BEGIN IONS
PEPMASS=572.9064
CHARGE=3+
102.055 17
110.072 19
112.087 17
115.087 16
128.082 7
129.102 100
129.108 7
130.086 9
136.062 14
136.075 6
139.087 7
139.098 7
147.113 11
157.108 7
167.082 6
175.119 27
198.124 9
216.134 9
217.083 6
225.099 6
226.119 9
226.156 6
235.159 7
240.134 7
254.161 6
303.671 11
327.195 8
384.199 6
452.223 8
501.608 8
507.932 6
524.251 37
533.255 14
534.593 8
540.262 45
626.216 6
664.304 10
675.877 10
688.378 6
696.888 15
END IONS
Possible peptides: none found

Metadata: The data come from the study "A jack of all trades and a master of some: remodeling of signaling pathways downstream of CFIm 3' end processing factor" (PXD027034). Sampled organism(s): Homo sapiens. The measurements were made on Q Exactive HF.